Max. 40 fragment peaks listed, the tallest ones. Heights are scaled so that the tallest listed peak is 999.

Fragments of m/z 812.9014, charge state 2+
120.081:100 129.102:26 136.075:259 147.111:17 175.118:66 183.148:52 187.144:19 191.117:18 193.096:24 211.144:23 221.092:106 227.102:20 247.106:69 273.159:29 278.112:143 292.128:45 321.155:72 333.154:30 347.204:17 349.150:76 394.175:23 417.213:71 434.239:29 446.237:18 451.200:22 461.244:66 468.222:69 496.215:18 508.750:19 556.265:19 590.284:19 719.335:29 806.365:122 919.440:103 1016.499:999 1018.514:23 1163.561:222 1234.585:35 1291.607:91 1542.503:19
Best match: IGYGAFPLSEENTAR
ID confidence: confident, 99%
Modifications: none; Chemical formula: C72H109N19O24; Calculated mass: 1623.7893 Da; Precursor error: -0.6 ppm; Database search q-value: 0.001; Neutral mass: 1623.788 Da
Matched peaks: {"y1": 175.12, "y3": 347.20, "y4": 461.24, "y5": 590.28, "y6": 719.34, "y7": 806.37, "y8": 919.44, "y9": 1016.50, "y9++": 508.75, "y10": 1163.56, "y11": 1234.59, "y12": 1291.61, "int PL-CO": 183.15, "int GY-CO": 193.10, "int PL": 211.14, "int GY": 221.09, "int GYG": 278.11, "int YGA": 292.13, "int GYGA": 349.15, "immonium F": 120.08, "immonium Y": 136.08}

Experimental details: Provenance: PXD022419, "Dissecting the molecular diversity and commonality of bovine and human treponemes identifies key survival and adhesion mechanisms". Sample details: material: cell pellet. Proteolysis: trypsin. Mass spectrometer: Q Exactive.